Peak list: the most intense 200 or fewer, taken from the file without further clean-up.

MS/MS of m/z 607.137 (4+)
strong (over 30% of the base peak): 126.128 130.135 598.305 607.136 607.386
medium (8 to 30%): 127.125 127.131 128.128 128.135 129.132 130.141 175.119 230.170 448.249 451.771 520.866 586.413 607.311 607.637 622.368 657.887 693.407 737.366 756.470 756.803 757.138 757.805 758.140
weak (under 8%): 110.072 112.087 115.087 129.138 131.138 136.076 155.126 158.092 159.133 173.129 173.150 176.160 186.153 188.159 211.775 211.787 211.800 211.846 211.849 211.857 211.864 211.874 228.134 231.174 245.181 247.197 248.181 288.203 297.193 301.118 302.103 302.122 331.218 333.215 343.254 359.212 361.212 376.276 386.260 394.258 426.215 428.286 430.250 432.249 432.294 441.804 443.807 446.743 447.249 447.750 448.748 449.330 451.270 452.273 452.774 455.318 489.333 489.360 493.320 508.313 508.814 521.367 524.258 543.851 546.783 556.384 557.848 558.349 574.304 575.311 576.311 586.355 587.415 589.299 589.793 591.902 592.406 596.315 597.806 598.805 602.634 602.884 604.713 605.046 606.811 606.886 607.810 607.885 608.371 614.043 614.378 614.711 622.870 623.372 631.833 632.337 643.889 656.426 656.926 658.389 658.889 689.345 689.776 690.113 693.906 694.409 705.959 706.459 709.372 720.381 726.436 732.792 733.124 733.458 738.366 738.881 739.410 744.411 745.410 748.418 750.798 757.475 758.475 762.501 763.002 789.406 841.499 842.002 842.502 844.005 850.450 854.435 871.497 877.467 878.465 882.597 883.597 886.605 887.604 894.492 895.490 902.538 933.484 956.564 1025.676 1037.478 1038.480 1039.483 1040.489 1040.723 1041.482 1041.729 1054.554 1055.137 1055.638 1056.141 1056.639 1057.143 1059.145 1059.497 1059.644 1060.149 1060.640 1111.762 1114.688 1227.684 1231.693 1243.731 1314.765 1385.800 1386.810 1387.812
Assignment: (tmt)-EAK(tmt)DLVEAAPK(tmt)PIK(tmt)
Chance of being right: 0.99
Modifications: a TMT 6/10/11-plex tag on the N-terminus, a TMT 6/10/11-plex tag on K3, a TMT 6/10/11-plex tag on K11 and a TMT 6/10/11-plex tag on K14; Chemical formula: C100[13C]16H197N21[15N]4O29; Bonds covered: 12 of 13; Measured neutral mass: 2424.519 Da; Order taken from the database: P10-K11
Ion assignments:
y(1)+ 376.276
y(2)+ 489.360
y(2)++ 245.181
y(3)+ 586.413
y(5)+ 1040.723
y(5)++ 520.866
y(6)+ 1111.762
y(6)++ 556.384
y(7)++ 591.902
y(8)++ 656.426
y(9)++ 705.959
y(10)++ 762.501
y(13)+++ 689.776
b(1)+ 359.212
b(2)+ 430.250
b(3)++ 394.258
b(4)+ 902.538
b(4)++ 451.771
b(5)++ 508.313
b(6)+ 1114.688
b(6)++ 557.848
b(7)+ 1243.731
b(7)++ 622.368
b(8)+ 1314.765
b(8)++ 657.887
b(9)+ 1385.800
b(9)++ 693.407
b(11)+++ 614.043
a(1)+ 331.218
prec-H2O++++ 602.634
prec-NH3++++ 602.884
prec++++ 607.136
cleaved tag 230.170
reporter ion 126.128
reporter ion 127.125
reporter ion 127.131
reporter ion 128.128
reporter ion 128.135
reporter ion 129.132
reporter ion 129.138
reporter ion 130.135
reporter ion 130.141
reporter ion 131.138
cleaved tag iso1 231.174
b(4)++ iso1 452.273
b(4)++ iso2 452.774
b(5)++ iso1 508.814
y(5)++ iso1 521.367
b(6)++ iso1 558.349
y(3)+ iso1 587.415
y(7)++ iso1 592.406
prec++++ iso1 607.386
prec++++ iso2 607.637
prec++++ iso3 607.885
b(11)+++ iso1 614.378
b(11)+++ iso2 614.711
b(7)++ iso1 622.870
b(7)++ iso2 623.372
y(8)++ iso1 656.926
b(8)++ iso1 658.389
b(8)++ iso2 658.889
y(13)+++ iso1 690.113
b(9)++ iso1 693.906
b(9)++ iso2 694.409
y(9)++ iso1 706.459
y(10)++ iso1 763.002
y(5)+ iso1 1041.729
b(9)+ iso1 1386.810
b(9)+ iso2 1387.812

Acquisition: The analysed material came from Synechococcus elongatus PCC 7942 = FACHB-805. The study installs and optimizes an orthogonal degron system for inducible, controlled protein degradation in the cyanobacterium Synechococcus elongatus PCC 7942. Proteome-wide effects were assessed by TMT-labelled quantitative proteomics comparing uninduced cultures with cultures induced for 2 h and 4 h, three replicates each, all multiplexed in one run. Conditions of this sample: strain: PCC 7942; method: TMT labelling, nanoLC-MS/MS Q Exactive HF-X, HCD DDA; mixed conditions: uninduced, 2 h induced, 4 h induced degron system (3 replicates each). Enzyme: trypsin.